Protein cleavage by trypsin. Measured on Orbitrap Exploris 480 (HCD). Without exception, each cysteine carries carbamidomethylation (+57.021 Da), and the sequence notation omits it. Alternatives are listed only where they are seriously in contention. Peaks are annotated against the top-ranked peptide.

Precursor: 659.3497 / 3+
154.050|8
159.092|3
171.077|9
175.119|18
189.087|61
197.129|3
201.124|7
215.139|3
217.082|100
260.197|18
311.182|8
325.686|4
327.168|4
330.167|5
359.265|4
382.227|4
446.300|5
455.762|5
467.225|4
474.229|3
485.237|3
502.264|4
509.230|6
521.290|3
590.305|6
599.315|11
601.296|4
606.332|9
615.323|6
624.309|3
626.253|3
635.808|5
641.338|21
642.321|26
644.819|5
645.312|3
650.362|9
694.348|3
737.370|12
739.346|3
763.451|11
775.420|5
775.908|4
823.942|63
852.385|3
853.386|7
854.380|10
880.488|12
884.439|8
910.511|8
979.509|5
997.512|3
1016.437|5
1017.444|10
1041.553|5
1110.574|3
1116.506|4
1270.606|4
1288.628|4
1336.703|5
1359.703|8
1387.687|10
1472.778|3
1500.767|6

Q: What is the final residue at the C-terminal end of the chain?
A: K, lysine.

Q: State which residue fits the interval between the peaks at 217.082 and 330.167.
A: Difference 113.085, in line with leucine or isoleucine (L/I) (residue mass 113.084).

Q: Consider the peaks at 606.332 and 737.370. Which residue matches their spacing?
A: The interval measures 131.038 and matches methionine (M), residue mass 131.040.

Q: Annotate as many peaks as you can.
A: 189.087 a2, 215.139 y4-NH3²⁺, 217.082 b2, 260.197 y2, 311.182 PGR internal, 330.167 b3, 359.265 y3, 446.300 y4, 606.332 y5, 650.362 PGRPLE internal, 737.370 y6, 775.420 y13²⁺, 823.942 y14²⁺, 880.488 y15²⁺, 884.439 y7, 979.509 b9, 997.512 y8, 1336.703 y11

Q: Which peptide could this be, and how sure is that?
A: SELPGRPLELFMCSVLK (confident, 99%)